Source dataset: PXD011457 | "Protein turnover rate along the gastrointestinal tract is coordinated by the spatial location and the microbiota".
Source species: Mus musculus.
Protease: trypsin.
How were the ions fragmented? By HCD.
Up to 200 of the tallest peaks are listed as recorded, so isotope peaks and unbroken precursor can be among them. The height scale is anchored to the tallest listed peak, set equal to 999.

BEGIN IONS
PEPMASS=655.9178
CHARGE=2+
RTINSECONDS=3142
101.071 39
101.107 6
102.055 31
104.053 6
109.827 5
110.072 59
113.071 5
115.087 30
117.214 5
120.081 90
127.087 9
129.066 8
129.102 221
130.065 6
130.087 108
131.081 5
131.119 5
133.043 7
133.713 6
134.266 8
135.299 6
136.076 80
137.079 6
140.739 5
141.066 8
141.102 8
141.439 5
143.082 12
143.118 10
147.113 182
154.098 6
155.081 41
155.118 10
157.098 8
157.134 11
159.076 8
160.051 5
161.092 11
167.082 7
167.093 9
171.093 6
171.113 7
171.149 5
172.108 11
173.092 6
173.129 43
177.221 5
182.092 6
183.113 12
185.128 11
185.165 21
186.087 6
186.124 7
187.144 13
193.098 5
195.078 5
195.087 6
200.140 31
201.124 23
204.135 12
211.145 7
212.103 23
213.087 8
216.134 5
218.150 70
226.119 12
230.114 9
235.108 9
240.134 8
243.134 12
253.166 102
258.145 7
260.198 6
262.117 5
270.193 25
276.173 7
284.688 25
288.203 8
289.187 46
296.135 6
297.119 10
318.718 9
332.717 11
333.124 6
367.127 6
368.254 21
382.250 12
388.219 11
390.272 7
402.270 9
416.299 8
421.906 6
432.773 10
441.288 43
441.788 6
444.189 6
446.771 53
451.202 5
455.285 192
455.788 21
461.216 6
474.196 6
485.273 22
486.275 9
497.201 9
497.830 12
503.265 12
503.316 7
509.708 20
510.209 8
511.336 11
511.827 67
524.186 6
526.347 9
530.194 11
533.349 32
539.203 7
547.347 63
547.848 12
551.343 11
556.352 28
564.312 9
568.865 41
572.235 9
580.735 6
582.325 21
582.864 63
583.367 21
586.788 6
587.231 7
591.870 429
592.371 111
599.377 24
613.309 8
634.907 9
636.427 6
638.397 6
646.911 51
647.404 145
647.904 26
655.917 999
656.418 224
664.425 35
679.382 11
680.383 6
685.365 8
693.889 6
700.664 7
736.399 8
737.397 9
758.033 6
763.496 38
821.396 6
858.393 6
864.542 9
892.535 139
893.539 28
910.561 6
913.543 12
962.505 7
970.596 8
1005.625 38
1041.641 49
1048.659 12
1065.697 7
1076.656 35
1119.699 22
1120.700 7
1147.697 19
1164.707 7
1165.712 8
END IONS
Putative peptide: LRAARLVEIAAK
Confidence: confident
Alternatives: none found
PTMs: none | Chemical formula: C58H107N19O15 | Calculated monoisotopic mass: 1309.8194 Da | Precursor error: +1.3 ppm | Bond coverage: 7 of 11 | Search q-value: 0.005 | Order not fixed by the main ion series: A4-E8
Ions assigned:
- 655.917: p 2+
- 656.418: p 2+ M+1
- 129.102: y1-H2O
- 455.285: b8 2+
- 147.113: y1
- 647.404: p-NH3 2+
- 892.535: b8-NH3
- 130.087: y1-NH3
- 253.166: b2-NH3
- 218.150: y2
- 511.827: b9 2+
- 547.347: b10 2+
- 582.864: b11 2+
- 446.771: b8-NH3 2+
- 646.911: p-H2O 2+
- 1041.641: y10
- 289.187: y3
- 1005.625: b9-NH3
- 763.496: b7-NH3
- 664.425: b6-NH3
- 1076.656: b10-NH3
- 102.055: E immonium
- 200.140: y2-H2O
- 115.087: internal AA-CO
- 893.539: b8-NH3 M+1
- 647.904: p-NH3 2+ M+1
- 270.193: b2
- 599.377: y11 2+
- 201.124: y2-NH3
- 455.788: b8 2+ M+1
- 583.367: b11 2+ M+1
- 1147.697: b11-NH3
- 547.848: b10 2+ M+1
- 382.250: b7-NH3 2+
- 143.082: internal AA
- 243.134: internal EI
- 185.128: internal IA
- 332.717: b6-NH3 2+
- 157.134: internal IA-CO
- 551.343: b5-NH3
- 402.270: y4
- 970.596: y9
- 503.316: b9-NH3 2+
- 101.107: K immonium